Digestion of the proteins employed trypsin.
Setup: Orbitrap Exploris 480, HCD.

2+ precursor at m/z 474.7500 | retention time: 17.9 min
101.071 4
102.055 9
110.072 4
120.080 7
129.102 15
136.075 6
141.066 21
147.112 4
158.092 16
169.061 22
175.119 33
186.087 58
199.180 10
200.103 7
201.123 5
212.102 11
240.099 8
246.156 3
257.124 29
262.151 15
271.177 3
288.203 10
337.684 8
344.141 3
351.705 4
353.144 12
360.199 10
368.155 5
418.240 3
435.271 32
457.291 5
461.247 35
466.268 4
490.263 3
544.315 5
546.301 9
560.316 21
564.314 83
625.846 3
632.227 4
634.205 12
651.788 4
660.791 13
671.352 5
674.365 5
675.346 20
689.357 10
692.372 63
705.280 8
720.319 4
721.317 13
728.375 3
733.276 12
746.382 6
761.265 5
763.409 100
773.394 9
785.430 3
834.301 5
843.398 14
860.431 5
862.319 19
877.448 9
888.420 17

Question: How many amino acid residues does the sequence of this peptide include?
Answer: Peptide length = 8 residues.

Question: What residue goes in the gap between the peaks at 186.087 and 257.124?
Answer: Here the gap is 71.037, a match for alanine (A) with its residue mass of 71.037.

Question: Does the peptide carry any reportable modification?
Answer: No reportable modification.

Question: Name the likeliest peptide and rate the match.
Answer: ANAQEFIR
Confidence: very high, 99%

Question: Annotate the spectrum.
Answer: 763.409 -> y6, 564.314 -> y4, 692.372 -> y5, 186.087 -> b2, 175.119 -> y1, 435.271 -> y3, 257.124 -> b3, 169.061 -> b2-NH3, 675.346 -> y5-NH3, 158.092 -> a2, 288.203 -> y2, 877.448 -> y7, 102.055 -> Imm-E, 546.301 -> y4-H2O, 337.684 -> y5-H2O++, 240.099 -> b3-NH3, 120.080 -> Imm-F, 200.103 -> int AQ, 746.382 -> y6-NH3, 368.155 -> b4-NH3, 674.365 -> y5-H2O, 860.431 -> y7-NH3, 101.071 -> Imm-Q, 271.177 -> y2-NH3, 418.240 -> y3-NH3

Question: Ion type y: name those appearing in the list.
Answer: y1, y2, y3, y4, y5, y6 and y7.

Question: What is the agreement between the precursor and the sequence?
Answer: The deviation from the calculated m/z of 474.7485 is +3.1 ppm.